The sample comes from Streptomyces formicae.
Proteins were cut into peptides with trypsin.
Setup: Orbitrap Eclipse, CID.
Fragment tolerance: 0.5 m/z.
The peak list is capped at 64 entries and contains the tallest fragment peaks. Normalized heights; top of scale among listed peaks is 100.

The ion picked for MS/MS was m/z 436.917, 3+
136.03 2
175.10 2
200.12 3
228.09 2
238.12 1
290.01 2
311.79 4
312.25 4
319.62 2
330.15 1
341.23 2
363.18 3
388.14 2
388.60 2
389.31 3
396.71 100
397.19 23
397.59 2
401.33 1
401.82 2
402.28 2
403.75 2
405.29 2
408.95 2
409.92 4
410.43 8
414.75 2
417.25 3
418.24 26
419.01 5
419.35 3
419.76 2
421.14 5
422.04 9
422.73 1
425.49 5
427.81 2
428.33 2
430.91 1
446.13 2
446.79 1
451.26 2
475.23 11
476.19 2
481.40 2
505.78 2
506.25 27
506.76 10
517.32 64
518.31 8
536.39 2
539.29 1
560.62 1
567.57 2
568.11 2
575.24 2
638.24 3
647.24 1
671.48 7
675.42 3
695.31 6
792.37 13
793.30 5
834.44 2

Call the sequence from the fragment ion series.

The neutral mass of the precursor (m/z 436.917, 3+) is 1307.729 Da.

Take water plus a proton (19.018) as the start and read the y series from the C-terminus:
y2 312.25: +293.23 = a gap that may be H + R (this step gives no order)
y3 475.23: +162.98 = Y
y4 638.24: +163.01 = Y
y5 695.31: +57.07 = G
y6 792.37: +97.06 = P
Step from the last y ion to MH+: 516.37 = a gap that may be D + P, or L/I + V, after taking off the terminal +304.21 (this step gives no order)

The b series goes from the N-terminus, and its starting value is a proton (1.007):
b1 418.24: +417.23 = L/I with the terminal +304.21
b2 517.32: +99.08 = V
b4 671.48: +154.16 = a gap that may be G + P (this step gives no order)

These singly charged ions give only part of the sequence: [+304.2071]-LVPGYY{293.23}. Each L may be isoleucine.

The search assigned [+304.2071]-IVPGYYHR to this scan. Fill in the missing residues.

Gap 293.23 -> HR (293.160)
Total: 1307.731 Da calculated, 1307.729 Da from the precursor.

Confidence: 99%
Fragment assignments: [(396.71, "y6++"), (517.32, "b2+"), (418.24, "b1+"), (792.37, "y6+"), (475.23, "y3+"), (518.31, "b2+ 13C"), (671.48, "b4+"), (695.31, "y5+"), (793.30, "y6+ 13C"), (312.25, "y2+"), (638.24, "y4+"), (446.13, "y7++"), (476.19, "y3+ 13C")]